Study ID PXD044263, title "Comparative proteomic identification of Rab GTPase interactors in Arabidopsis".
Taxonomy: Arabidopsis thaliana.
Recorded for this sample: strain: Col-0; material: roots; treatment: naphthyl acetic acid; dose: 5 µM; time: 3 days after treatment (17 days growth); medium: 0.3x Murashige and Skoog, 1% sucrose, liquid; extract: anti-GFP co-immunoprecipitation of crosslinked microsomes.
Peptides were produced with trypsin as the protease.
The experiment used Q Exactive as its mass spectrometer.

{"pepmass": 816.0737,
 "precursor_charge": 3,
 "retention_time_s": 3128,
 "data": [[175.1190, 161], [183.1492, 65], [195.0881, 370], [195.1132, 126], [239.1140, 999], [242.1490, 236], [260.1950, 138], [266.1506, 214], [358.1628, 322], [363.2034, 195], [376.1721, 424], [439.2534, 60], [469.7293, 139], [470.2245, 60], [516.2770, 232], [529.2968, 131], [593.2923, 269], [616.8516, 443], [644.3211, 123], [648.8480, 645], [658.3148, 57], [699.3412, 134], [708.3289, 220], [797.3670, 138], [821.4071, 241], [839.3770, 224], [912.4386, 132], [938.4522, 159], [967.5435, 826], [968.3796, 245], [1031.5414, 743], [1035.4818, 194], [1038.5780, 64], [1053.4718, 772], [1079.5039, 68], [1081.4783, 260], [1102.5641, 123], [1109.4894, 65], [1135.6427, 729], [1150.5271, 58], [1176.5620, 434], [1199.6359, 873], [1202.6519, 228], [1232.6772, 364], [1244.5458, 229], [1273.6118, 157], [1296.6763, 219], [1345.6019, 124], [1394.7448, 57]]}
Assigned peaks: 195.0881 -> internal-HG; 195.1132 -> internal-PP; 239.1140 -> b2; 260.1950 -> y2; 266.1506 -> internal-PPA; 358.1628 -> b3-H2O; 363.2034 -> internal-PPPA; 376.1721 -> b3; 439.2534 -> internal-PLLD; 469.7293 -> b8²⁺; 516.2770 -> y9²⁺; 529.2968 -> y5-CH4SO; 593.2923 -> y5; 616.8516 -> y12-CH4SO²⁺; 644.3211 -> y6-CH4SO; 648.8480 -> y12²⁺; 658.3148 -> b6-H2O; 699.3412 -> b13-H2O²⁺; 708.3289 -> y6; 821.4071 -> y7; 839.3770 -> b7; 938.4522 -> b8; 967.5435 -> y9-CH4SO; 1031.5414 -> y9; 1038.5780 -> y10-CH4SO; 1053.4718 -> b9; 1102.5641 -> y10; 1135.6427 -> y11-CH4SO; 1150.5271 -> b10; 1199.6359 -> y11; 1296.6763 -> y12
Interpretation: THHGKDYVDPPPAPLLDM(ox)GELK - confident, 99%
Modified residues: oxidation on M18
Elemental formula: C109H168N28O34S
Bond coverage: 13 of 21
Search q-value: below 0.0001
Source protein: Aquaporin PIP2-7 (PIP2-7, P93004)
Order not shown by the fragments: T1-H2, G4-Y7, P14-L15, M18-E20, L21-K22